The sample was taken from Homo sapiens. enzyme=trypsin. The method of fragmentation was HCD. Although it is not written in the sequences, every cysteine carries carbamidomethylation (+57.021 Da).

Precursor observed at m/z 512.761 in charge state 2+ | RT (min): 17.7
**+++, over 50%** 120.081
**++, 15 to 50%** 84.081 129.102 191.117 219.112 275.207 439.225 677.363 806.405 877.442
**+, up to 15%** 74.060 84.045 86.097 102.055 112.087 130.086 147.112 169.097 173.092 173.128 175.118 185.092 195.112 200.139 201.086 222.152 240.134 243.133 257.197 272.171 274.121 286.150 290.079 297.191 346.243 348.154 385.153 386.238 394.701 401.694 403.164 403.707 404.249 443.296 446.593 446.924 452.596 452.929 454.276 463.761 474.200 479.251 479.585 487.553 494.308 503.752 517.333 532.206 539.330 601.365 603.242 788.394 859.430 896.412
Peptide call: FAECLEKK [0.99]
PTMs: only the fixed ones
Chemical formula: C45H73N11O14S
Matched intensity: 85%
Protein: Serine/arginine repetitive matrix protein 1 (SRRM1, Q8IYB3)
Position in protein: 30-37
Observed mass: 1023.507 Da
Fragment ions: immonium E-H2O 84.05 | immonium K-NH3 84.08 | immonium L/I 86.10 | immonium E 102.06 | immonium F 120.08 | y1-H2O 129.10 | y1-NH3 130.09 | y1 147.11 | internal AE-CO 173.09 | a2 191.12 | internal AE 201.09 | b2 219.11 | internal LE 243.13 | y2-H2O 257.20 | internal CL 274.12 | y2 275.21 | internal EC 290.08 | b3 348.15 | internal ECL-H2O 385.15 | y3-H2O 386.24 | y6-H2O 2+ 394.70 | internal ECL 403.16 | y6 2+ 403.71 | y3 404.25 | y7 2+ 439.23 | internal AECL 474.20 | precursor-H2O 2+ 503.75 | y4 517.33 | internal ECLE 532.21 | y5 677.36 | y6-H2O 788.39 | y6 806.41 | y7-H2O 859.43 | y7 877.44